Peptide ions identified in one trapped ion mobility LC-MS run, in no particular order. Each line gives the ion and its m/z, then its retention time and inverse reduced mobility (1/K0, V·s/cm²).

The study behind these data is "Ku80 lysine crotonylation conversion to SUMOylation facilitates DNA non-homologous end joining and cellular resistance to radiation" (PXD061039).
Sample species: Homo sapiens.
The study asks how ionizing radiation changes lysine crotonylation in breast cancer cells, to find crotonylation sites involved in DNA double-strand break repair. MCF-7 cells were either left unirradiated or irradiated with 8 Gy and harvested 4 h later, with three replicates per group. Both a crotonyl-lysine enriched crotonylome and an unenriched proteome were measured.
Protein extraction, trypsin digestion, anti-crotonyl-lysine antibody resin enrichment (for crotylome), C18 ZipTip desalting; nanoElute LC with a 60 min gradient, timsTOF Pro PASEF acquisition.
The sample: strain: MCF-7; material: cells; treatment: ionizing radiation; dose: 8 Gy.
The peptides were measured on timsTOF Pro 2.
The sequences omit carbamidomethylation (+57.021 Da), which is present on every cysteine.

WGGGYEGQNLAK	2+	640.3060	17.2	0.974
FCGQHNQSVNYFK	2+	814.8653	11.9	1.068
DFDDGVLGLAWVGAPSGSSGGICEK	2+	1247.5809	79.8	1.272
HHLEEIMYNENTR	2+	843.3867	13.1	1.074
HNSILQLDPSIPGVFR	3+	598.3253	63.3	0.837
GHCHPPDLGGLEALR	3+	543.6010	26.0	0.812
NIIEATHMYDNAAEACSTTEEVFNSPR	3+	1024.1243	54.6	1.244
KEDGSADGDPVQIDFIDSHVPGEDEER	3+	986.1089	47.9	1.031
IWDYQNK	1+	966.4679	13.0	1.203
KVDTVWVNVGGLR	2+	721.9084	38.9	0.991
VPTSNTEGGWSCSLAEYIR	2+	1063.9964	57.5	1.193
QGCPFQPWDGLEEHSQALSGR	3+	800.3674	49.0	0.923
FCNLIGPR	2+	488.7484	24.2	0.835
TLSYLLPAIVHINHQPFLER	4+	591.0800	67.6	0.868
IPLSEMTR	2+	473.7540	18.8	0.833
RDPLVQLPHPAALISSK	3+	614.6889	43.0	0.867
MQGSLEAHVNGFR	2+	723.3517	19.3	1.032
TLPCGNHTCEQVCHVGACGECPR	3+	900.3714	11.2	1.044
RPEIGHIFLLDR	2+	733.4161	39.3	1.025
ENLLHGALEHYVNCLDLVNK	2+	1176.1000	65.5	1.304
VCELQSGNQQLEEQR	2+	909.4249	13.8	1.087
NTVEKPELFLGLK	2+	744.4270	42.4	1.084
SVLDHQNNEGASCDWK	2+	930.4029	14.2	1.091
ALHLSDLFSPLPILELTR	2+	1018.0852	86.1	1.220
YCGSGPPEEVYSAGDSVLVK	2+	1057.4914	43.3	1.212
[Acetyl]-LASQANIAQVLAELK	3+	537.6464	84.7	0.868
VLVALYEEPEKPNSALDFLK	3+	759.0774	66.6	0.962
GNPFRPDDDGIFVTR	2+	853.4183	39.6	1.080